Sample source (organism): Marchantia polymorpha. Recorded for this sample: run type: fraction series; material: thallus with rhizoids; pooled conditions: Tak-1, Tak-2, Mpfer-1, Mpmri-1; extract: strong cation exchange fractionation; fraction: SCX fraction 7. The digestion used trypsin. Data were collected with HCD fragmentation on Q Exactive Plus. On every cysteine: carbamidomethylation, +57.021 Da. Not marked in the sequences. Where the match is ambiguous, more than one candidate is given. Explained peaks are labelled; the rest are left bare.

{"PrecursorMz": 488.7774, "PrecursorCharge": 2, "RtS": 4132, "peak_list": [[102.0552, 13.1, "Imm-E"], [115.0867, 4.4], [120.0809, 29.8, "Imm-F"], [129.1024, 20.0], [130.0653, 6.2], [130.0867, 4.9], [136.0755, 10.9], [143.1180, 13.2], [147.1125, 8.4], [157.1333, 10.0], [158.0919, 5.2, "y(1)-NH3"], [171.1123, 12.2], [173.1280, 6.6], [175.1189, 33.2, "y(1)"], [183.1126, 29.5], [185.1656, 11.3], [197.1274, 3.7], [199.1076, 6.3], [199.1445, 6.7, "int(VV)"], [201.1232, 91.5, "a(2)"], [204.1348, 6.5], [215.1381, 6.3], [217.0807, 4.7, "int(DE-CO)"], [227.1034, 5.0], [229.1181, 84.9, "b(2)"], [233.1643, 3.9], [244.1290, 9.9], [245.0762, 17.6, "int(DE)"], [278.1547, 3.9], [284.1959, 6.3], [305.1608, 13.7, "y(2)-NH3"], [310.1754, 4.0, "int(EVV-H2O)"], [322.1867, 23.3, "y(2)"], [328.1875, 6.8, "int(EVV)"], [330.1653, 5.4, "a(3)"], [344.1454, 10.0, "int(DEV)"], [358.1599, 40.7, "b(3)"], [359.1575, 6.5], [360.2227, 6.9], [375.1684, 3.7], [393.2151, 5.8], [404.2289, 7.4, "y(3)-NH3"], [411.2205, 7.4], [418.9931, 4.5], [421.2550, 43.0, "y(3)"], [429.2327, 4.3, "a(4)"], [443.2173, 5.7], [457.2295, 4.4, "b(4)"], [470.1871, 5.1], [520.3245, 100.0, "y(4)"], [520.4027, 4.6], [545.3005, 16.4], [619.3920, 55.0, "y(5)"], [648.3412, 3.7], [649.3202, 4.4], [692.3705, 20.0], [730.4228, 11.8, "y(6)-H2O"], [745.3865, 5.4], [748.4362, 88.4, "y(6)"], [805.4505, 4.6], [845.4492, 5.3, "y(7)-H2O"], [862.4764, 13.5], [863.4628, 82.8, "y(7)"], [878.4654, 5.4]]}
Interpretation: LDEVVVFR (prob. 0.99)
Modifications: none; Elemental formula: C45H73N11O13; Theoretical neutral mass: 975.5389 Da; Matched intensity: 72%; Backbone bonds with an ion: 7 of 7; From protein: Clp R domain-containing protein (AXG93_3988s1100, A0A176VLV1); Protein positions: 887-894; Taxon: Marchantia polymorpha; Neutral mass: 975.540 Da; Order not shown by the fragments: none